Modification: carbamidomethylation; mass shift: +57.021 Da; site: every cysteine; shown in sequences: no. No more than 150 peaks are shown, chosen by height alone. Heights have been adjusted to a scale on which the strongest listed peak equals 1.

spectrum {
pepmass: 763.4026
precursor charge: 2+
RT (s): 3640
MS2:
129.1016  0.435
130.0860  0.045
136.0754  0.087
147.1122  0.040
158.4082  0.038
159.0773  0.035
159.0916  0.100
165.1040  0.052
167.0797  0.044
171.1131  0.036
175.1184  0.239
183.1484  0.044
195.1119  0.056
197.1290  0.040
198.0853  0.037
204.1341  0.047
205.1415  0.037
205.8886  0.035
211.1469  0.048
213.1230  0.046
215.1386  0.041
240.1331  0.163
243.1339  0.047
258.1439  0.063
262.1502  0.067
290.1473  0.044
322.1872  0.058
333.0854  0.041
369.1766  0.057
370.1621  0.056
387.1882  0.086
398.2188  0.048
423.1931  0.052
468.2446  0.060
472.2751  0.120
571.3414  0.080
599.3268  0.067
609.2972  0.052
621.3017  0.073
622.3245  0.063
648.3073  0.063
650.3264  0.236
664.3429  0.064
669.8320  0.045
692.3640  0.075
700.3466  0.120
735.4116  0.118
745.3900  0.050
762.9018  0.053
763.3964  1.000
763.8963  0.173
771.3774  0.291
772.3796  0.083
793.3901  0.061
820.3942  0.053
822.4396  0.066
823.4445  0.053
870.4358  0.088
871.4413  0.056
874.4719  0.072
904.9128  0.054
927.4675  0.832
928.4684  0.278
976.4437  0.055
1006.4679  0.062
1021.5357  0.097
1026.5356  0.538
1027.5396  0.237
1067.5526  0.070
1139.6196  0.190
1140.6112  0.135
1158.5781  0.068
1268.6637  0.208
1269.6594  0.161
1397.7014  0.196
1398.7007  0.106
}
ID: KEEIVGVATFYNR
P(correct): 0.99
Chemical formula: C69H108N18O21
Theoretical neutral mass: 1524.7936 Da
Error: -2.0 ppm
Share of listed intensity explained: 47%
Bond coverage: 9 of 12
Ion assignments: 136.0754 Y immonium; 171.1131 int(VA); 175.1184 y1; 215.1386 int(EI-28); 240.1331 b2-18; 243.1339 int(EI); 258.1439 b2; 369.1766 b3-18; 370.1621 b3-17; 387.1882 b3; 700.3466 y5; 771.3774 y6; 772.3796 y6+i; 870.4358 y7; 871.4413 y7+i; 927.4675 y8; 928.4684 y8+i; 1026.5356 y9; 1027.5396 y9+i; 1139.6196 y10; 1268.6637 y11; 1269.6594 y11+i; 1397.7014 y12; 1398.7007 y12+i

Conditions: The material is from Homo sapiens. The sample: material: retinal pigment epithelium, organelle-enriched fraction; clinical group: early AMD (Minnesota Grading System stage 2). Enzymatic digestion was performed using trypsin. MS used: Orbitrap Fusion Lumos.